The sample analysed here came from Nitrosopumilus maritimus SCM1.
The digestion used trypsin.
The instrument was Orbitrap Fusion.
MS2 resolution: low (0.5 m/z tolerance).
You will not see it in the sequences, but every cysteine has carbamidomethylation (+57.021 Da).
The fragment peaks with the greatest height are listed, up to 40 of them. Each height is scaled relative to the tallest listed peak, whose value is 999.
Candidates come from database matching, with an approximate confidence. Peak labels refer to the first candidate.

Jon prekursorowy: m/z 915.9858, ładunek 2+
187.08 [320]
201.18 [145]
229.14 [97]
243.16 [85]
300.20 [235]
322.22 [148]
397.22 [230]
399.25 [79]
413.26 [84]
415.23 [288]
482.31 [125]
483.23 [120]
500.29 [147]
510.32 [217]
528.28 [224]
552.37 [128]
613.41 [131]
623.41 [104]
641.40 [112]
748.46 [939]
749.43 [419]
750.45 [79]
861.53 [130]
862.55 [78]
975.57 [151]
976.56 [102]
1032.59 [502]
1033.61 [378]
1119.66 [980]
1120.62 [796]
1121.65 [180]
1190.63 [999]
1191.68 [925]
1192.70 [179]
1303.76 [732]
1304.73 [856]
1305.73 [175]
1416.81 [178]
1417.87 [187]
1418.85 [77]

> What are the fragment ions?
y(2)	322.22
y(4)	552.37
y(6)	748.46
y(7)	861.53
y(8)	975.57
y(9)	1032.59
y(10)	1119.66
y(11)	1190.63
y(12)	1303.76
y(13)	1416.81
b(2)	229.14
b(4)	415.23
b(5)	528.28
b(6)	641.40
b(4)-18	397.22
b(5)-18	510.32
b(6)-18	623.41
a(2)	201.18
a(5)	500.29
a(6)	613.41
y(6)+i	749.43
y(7)+i	862.55
y(8)+i	976.56
y(9)+i	1033.61
y(10)+i	1120.62
y(11)+i	1191.68
y(13)+i	1417.87

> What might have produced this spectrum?
1. EVGEILASGNIPVTEFR [99%]

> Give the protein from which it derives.
NAD-dependent epimerase/dehydratase (Nmar_0977, A9A3E1), residues 141 to 157.

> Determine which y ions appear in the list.
y2, y4, y6, y7, y8, y9, y10, y11, y12 and y13.

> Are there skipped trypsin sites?
No missed sites.

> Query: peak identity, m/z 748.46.
m/z 748.46 is identified as y(6), representing the last 6 residues (PVTEFR), charge 1+.